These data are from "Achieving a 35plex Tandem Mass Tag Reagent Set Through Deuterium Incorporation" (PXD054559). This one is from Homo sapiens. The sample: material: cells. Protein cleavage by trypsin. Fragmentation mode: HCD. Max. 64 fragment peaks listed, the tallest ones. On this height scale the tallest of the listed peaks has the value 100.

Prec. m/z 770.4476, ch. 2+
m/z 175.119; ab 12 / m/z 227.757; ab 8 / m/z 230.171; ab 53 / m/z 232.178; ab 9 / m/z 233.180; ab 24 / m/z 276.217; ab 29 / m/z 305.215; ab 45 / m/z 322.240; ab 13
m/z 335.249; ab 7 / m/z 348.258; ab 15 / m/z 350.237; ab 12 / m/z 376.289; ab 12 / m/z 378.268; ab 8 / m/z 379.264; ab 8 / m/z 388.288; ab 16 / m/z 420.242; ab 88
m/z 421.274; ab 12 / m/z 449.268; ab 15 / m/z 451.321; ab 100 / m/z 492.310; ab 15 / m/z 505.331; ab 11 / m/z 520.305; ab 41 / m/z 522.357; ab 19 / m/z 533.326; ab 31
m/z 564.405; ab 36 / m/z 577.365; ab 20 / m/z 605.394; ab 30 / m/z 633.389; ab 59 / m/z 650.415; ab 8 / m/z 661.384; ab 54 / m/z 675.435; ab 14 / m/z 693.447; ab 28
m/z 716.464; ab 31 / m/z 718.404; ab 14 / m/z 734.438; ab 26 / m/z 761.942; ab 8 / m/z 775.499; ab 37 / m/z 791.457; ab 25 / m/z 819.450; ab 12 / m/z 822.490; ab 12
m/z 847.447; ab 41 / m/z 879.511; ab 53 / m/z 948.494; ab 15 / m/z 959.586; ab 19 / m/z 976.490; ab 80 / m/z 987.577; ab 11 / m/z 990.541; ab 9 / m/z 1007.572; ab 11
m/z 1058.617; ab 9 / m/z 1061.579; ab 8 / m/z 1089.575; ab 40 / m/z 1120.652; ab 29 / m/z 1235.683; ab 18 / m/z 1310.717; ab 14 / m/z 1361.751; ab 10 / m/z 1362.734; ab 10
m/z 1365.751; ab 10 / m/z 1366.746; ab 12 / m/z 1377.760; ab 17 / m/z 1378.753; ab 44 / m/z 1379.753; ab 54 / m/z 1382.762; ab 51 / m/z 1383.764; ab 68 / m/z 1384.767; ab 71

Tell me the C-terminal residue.
K = lysine.

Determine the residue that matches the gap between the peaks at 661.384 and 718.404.
Taking the difference yields 57.020, in agreement with glycine (G), residue mass 57.021.

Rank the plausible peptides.
[TMTpro]-DLQGEEIK[TMTpro], high, 99%

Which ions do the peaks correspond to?
305.215 is whole tag, 420.242 is b(1), 451.321 is y(1), 505.331 is a(2), 533.326 is b(2), 564.405 is y(2), 633.389 is a(3), 661.384 is b(3), 675.435 is y(3)-H2O, 693.447 is y(3), 718.404 is b(4), 819.450 is a(5), 822.490 is y(4), 847.447 is b(5), 879.511 is y(5), 948.494 is a(6), 976.490 is b(6), 990.541 is y(6)-NH3, 1007.572 is y(6), 1061.579 is a(7), 1089.575 is b(7), 1120.652 is y(7)

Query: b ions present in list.
b1, b2, b3, b4, b5, b6 and b7.

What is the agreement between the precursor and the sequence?
The calculated m/z comes out at 770.4473, for an error of +0.3 ppm.